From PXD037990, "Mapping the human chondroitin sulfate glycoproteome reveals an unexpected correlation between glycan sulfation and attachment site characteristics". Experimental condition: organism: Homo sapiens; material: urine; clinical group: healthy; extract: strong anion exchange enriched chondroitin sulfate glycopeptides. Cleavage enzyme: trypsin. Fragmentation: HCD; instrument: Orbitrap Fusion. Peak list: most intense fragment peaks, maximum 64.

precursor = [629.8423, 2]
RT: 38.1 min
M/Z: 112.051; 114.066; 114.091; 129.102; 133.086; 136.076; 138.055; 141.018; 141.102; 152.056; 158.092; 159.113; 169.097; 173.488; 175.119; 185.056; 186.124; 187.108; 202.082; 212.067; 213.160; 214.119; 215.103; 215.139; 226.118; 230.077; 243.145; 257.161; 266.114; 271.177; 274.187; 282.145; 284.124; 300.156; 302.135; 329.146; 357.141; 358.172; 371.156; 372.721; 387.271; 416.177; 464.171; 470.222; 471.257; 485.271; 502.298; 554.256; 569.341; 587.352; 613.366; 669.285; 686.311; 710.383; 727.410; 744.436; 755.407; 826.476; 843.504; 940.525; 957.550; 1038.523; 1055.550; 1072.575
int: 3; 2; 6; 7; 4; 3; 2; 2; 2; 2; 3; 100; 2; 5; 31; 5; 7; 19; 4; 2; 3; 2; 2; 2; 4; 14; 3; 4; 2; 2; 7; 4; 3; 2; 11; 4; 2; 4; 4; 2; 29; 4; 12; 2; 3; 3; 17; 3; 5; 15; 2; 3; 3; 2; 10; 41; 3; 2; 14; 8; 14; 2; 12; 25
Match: SVDNVNKDIVR, probability 99%
Modified residues: none; Share of listed intensity explained: 78%; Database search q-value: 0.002; Precursor neutral mass: 1257.670 Da
Peak annotations:
y1+: 175.119
y2+: 274.187
y3+: 387.271
y4+: 502.298
y6+: 744.436
y6++: 372.721
y7+: 843.504
y8+: 957.550
y9+: 1072.575
b2+: 187.108
b3+: 302.135
b4+: 416.177
y1-NH3+: 158.092
y2-NH3+: 257.161
y4-NH3+: 485.271
y5-NH3+: 613.366
y6-NH3+: 727.410
y7-NH3+: 826.476
y8-NH3+: 940.525
y9-NH3+: 1055.550
b2-H2O+: 169.097
b3-H2O+: 284.124
a2+: 159.113
internal NV-CO: 186.124
internal DN-CO: 202.082
internal IV: 213.160
internal NV: 214.119
internal VD: 215.103
internal DN: 230.077
internal NK: 243.145
internal VDN: 329.146
internal NKD: 358.172
internal NKDI: 471.257